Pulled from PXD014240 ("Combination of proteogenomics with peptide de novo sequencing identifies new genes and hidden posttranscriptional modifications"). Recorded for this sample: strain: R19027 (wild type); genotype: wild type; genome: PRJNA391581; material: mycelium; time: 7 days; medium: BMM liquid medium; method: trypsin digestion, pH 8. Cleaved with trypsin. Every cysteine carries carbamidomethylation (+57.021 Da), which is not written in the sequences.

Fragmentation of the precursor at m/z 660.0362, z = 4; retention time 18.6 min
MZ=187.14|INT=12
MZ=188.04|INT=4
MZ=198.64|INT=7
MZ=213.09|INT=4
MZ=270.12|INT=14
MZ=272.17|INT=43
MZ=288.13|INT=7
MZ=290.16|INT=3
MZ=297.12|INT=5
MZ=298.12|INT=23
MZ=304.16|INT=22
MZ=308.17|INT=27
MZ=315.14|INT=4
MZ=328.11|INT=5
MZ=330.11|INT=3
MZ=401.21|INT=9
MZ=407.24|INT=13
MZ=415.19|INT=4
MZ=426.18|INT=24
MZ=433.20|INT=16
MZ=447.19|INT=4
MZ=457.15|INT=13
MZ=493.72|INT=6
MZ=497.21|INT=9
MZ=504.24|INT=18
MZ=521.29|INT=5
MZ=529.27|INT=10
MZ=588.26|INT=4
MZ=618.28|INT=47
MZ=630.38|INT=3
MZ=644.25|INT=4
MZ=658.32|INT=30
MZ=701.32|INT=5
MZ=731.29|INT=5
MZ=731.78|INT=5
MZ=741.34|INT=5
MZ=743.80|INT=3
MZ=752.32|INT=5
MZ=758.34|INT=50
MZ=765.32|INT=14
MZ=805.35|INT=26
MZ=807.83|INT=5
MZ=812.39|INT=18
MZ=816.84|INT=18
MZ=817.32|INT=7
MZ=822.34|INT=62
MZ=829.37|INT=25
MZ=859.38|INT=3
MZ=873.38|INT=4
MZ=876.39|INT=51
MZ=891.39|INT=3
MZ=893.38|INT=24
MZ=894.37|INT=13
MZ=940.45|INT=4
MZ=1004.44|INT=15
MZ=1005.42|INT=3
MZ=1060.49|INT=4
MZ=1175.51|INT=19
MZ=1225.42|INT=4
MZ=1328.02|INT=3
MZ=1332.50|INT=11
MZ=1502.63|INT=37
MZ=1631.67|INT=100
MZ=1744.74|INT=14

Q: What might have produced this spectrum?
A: AVHVNSNGSGHDPDDELAGM[Oxidation]NAEER
Estimated probability: 0.99

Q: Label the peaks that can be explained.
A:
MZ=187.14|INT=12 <?>
MZ=188.04|INT=4 <?>
MZ=198.64|INT=7 <?>
MZ=213.09|INT=4 <int(DP)>
MZ=270.12|INT=14 <?>
MZ=272.17|INT=43 <?>
MZ=288.13|INT=7 <?>
MZ=290.16|INT=3 <b3-H2O>
MZ=297.12|INT=5 <?>
MZ=298.12|INT=23 <?>
MZ=304.16|INT=22 <y2>
MZ=308.17|INT=27 <b3>
MZ=315.14|INT=4 <?>
MZ=328.11|INT=5 <int(DPD)>
MZ=330.11|INT=3 <?>
MZ=401.21|INT=9 <?>
MZ=407.24|INT=13 <b4>
MZ=415.19|INT=4 <y3-H2O>
MZ=426.18|INT=24 <?>
MZ=433.20|INT=16 <y3>
MZ=447.19|INT=4 <y8^2>
MZ=457.15|INT=13 <int(PDDE)>
MZ=493.72|INT=6 <?>
MZ=497.21|INT=9 <?>
MZ=504.24|INT=18 <y4>
MZ=521.29|INT=5 <b5>
MZ=529.27|INT=10 <?>
MZ=588.26|INT=4 <b12^2>
MZ=618.28|INT=47 <y5>
MZ=630.38|INT=3 <?>
MZ=644.25|INT=4 <?>
MZ=658.32|INT=30 <?>
MZ=701.32|INT=5 <y6-CH4SO>
MZ=731.29|INT=5 <?>
MZ=731.78|INT=5 <?>
MZ=741.34|INT=5 <?>
MZ=743.80|INT=3 <?>
MZ=752.32|INT=5 <?>
MZ=758.34|INT=50 <y7-CH4SO>
MZ=765.32|INT=14 <y6>
MZ=805.35|INT=26 <?>
MZ=807.83|INT=5 <b16-NH3^2>
MZ=812.39|INT=18 <?>
MZ=816.84|INT=18 <?>
MZ=817.32|INT=7 <?>
MZ=822.34|INT=62 <y7>
MZ=829.37|INT=25 <?>
MZ=859.38|INT=3 <?>
MZ=873.38|INT=4 <?>
MZ=876.39|INT=51 <?>
MZ=891.39|INT=3 <?>
MZ=893.38|INT=24 <y8>
MZ=894.37|INT=13 <?>
MZ=940.45|INT=4 <?>
MZ=1004.44|INT=15 <?>
MZ=1005.42|INT=3 <?>
MZ=1060.49|INT=4 <b11>
MZ=1175.51|INT=19 <b12>
MZ=1225.42|INT=4 <?>
MZ=1328.02|INT=3 <?>
MZ=1332.50|INT=11 <?>
MZ=1502.63|INT=37 <b15>
MZ=1631.67|INT=100 <b16>
MZ=1744.74|INT=14 <b17>

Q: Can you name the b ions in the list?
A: b3, b4, b5, b11, b12, b15, b16 and b17.

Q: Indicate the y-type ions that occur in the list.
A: y2, y3, y4, y5, y6, y7 and y8.